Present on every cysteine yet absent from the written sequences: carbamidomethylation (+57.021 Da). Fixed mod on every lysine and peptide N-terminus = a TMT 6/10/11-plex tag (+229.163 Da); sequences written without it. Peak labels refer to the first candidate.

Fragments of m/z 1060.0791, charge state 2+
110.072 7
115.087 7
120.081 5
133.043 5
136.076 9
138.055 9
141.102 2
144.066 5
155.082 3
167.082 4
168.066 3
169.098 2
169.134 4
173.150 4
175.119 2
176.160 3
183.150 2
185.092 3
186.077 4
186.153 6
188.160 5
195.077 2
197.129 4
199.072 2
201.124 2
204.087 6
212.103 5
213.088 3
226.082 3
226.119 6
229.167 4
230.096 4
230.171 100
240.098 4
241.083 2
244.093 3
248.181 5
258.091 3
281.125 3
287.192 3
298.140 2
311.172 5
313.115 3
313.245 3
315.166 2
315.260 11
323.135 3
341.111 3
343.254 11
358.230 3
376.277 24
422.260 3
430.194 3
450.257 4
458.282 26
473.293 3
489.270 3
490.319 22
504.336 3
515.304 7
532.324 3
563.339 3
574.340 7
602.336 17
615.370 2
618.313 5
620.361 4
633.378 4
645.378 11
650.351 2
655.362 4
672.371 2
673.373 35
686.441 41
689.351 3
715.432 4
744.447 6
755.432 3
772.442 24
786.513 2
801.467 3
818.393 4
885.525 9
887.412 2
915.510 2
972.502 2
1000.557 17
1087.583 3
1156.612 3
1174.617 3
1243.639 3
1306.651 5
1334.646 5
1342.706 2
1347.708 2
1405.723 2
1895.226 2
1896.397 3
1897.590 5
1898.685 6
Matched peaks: 133.043: immonium C(cam) | 169.134: int VP-CO | 197.129: int VP | 230.171: cleaved tag | 311.172: int PVN | 315.166: int GSAV | 315.260: a1 | 343.254: b1 | 376.277: y1 | 458.282: b2 | 473.293: y2-NH3 | 490.319: y2 | 515.304: b3 | 574.340: a4 | 602.336: b4 | 645.378: a5 | 655.362: b5-H2O | 673.373: b5 | 686.441: y4 | 744.447: a6 | 772.442: b6 | 885.525: b7 | 1000.557: b8 | 1087.583: b9 | 1156.612: b10-H2O | 1174.617: b10 | 1306.651: a11 | 1334.646: b11 | 1347.708: y10
Top hit: IN(+0.98)GSAVIDSSCVPVNK
ID confidence: 99%
Mods: deamidation on N2
Monoisotopic mass: 2118.1397 Da
Precursor error: +1.9 ppm
Bond coverage: 14 of 15
Source protein: Proton myo-inositol cotransporter (Slc2a13, Q3UHK1)
Location: 446-461
Order not fixed by the main ion series: P13-V14

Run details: The sample is from Mus musculus. Sample details: strain: C57BL/6J; material: pancreatic islets.